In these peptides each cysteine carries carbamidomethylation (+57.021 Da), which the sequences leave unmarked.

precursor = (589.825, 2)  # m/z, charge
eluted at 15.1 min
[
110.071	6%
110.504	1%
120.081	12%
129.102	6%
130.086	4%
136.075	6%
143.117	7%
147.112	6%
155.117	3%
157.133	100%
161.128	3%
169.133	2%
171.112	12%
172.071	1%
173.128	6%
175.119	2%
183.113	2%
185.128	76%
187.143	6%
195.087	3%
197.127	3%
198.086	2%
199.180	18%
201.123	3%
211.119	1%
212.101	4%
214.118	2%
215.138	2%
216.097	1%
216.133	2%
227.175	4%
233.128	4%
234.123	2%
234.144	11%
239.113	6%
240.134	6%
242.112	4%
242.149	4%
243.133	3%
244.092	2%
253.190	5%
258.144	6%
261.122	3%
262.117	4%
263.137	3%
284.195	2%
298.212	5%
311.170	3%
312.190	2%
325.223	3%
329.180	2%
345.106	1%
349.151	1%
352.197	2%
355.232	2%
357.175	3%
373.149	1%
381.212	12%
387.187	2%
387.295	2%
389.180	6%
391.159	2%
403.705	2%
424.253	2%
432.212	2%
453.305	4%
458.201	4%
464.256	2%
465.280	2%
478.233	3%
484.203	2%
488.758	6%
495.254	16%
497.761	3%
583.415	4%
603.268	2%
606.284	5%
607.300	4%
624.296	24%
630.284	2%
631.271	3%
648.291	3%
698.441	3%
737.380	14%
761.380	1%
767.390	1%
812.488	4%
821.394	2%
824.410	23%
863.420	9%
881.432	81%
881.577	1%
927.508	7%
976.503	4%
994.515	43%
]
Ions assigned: 147.112 = y1; 234.144 = y2; 381.212 = y3; 495.254 = y4; 624.296 = y5; 737.380 = y6; 824.410 = y7; 881.432 = y8; 994.515 = y9; 497.761 = y9++; 185.128 = b2; 298.212 = b3; 355.232 = b4; 129.102 = y1-H2O; 130.086 = y1-NH3; 216.133 = y2-H2O; 606.284 = y5-H2O; 403.705 = y7-H2O++; 863.420 = y8-H2O; 432.212 = y8-H2O++; 976.503 = y9-H2O; 488.758 = y9-H2O++; 424.253 = b5-H2O; 157.133 = a2; 143.117 = internal-LG-CO; 171.112 = internal-LG; 173.128 = internal-SI-CO; 183.113 = internal-SI-H2O; 199.180 = internal-LL-CO; 201.123 = internal-SI; 215.138 = internal-IE-CO; 216.097 = internal-EN-CO; 227.175 = internal-LL; 234.123 = internal-NF-CO; 240.134 = internal-LGS-H2O; 243.133 = internal-IE; 244.092 = internal-EN; 258.144 = internal-LGS; 262.117 = internal-NF; 284.195 = internal-LLG; 349.151 = internal-NFS; 357.175 = internal-IEN; 373.149 = internal-ENF-H2O; 387.187 = internal-GSIE; 391.159 = internal-ENF; 120.081 = imm(F)
Interpretation: ALLGSIENFSK
Probability: 99%
Theoretical neutral mass: 1177.6343 Da
Cleavages seen: 9 of 10
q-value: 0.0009
Source protein: Protein VASP homolog (vasp, Q5TJ65)
Location: 202-212
Order taken from the database: A1-L2

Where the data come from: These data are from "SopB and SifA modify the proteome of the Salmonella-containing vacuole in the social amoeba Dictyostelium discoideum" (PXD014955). The study's record names Dictyostelium discoideum and Salmonella enterica subsp. enterica serovar Typhimurium str. 14028S. Sample details: fraction: gel slice 5. Protein digestion was performed with trypsin. Run on Q Exactive, fragmented with HCD.